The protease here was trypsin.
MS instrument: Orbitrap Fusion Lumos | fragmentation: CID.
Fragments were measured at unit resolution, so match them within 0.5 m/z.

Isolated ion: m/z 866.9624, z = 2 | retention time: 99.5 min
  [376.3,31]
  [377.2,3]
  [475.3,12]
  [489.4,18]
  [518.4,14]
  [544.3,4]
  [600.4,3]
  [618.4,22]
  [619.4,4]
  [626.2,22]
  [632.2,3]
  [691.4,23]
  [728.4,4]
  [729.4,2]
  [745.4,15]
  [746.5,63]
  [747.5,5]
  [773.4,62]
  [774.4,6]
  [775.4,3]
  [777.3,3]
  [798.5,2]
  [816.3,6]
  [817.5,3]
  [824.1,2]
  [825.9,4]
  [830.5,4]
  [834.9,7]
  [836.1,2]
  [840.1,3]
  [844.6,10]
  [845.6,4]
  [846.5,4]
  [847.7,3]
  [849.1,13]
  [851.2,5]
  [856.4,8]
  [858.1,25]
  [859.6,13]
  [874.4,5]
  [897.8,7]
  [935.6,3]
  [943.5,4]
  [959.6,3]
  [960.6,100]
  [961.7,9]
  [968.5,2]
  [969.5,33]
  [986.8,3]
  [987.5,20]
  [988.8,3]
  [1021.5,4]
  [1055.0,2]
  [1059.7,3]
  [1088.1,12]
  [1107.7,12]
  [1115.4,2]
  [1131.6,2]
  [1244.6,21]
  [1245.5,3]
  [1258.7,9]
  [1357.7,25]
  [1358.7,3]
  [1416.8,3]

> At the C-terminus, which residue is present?
Lysine [K].

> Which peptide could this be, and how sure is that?
[+229.1629]-SSAC[+47.9847]FTLQELK[+229.1629]
Probability: 90%

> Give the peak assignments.
- 376.3: y_1 or a_2
- 475.3: b_3
- 489.4: y_2
- 600.4: y_3-H2O
- 618.4: y_3
- 619.4: y_3 13C
- 626.2: b_4
- 728.4: y_4-H2O
- 745.4: a_5
- 746.5: y_4
- 747.5: y_4 13C
- 773.4: b_5
- 774.4: b_5 13C
- 856.4: b_6-H2O
- 858.1: precursor-H2O^2
- 859.6: y_5
- 874.4: b_6
- 943.5: y_6-NH3
- 959.6: a_7
- 960.6: y_6
- 961.7: y_6 13C
- 969.5: b_7-H2O
- 987.5: b_7
- 1107.7: y_7
- 1115.4: b_8
- 1244.6: b_9
- 1245.5: b_9 13C
- 1258.7: y_8
- 1357.7: b_10
- 1358.7: b_10 13C
- 1416.8: y_10

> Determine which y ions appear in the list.
y2, y3, y4, y5, y6, y7, y8 and y10.

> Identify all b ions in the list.
b3, b4, b5, b6, b7, b8, b9 and b10.

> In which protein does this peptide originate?
Ran GTPase-activating protein 1 (RANGAP1, P46060), residues 138 to 148.